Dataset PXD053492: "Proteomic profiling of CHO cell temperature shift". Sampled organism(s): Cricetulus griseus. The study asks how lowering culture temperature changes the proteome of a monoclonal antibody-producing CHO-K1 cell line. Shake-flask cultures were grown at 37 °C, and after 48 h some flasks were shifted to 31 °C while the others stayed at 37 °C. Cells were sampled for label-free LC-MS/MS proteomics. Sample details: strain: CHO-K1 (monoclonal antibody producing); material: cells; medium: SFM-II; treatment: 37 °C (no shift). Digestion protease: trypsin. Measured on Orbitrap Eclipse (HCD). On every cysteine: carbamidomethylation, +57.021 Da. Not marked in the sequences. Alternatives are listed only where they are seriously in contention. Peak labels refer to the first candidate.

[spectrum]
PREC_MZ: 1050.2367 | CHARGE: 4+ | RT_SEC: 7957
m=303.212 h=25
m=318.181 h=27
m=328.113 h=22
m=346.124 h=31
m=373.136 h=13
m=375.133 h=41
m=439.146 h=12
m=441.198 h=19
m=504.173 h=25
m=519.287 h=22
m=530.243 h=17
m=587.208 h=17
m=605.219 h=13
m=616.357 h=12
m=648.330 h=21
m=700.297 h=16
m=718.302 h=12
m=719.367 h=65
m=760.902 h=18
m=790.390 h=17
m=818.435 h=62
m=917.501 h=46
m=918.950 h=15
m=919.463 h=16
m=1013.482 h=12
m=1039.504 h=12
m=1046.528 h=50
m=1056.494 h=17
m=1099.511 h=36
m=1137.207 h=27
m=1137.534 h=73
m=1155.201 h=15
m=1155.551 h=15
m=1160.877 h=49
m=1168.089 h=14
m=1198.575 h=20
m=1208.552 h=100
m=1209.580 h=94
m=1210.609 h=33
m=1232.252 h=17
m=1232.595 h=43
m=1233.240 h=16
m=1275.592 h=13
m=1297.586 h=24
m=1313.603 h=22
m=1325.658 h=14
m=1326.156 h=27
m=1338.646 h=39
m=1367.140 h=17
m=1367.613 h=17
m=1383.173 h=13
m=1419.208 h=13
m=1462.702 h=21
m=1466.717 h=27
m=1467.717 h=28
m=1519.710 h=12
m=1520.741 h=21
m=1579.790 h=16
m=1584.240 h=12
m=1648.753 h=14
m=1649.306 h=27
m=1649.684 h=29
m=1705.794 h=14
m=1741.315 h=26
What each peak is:
  303.212 y2
  328.113 internal-DET-H2O
  346.124 internal-DET
  373.136 internal-QDE
  375.133 b3
  504.173 b4
  519.287 y4
  587.208 b5-H2O
  605.219 b5
  648.330 y5
  700.297 b6-H2O
  718.302 b6
  719.367 y6
  790.390 y13++
  818.435 y7
  917.501 y8
  918.950 y15++
  1013.482 y25+++
  1039.504 y17++
  1046.528 y9
  1056.494 y26+++
  1099.511 y27+++
  1137.207 y28+++
  1137.534 y28+++ isotope
  1160.877 y29+++
  1168.089 y19++
  1198.575 y30+++
  1232.252 y31+++
  1232.595 y20++
  1313.603 y33+++
  1325.658 y21++
  1326.156 y21++ isotope
  1338.646 y11
  1383.173 y22++
  1466.717 y12
  1467.717 y12 isotope
  1519.710 y25++
  1579.790 y13
  1584.240 y26++
  1648.753 y27++
Best candidate: MQDETIALEEDSADWEKELQQELQEYEVVAESEKR (99%)
Monoisotopic mass: 4196.9220 Da
Share of listed intensity explained: 63%
Backbone bonds with an ion: 25 of 34
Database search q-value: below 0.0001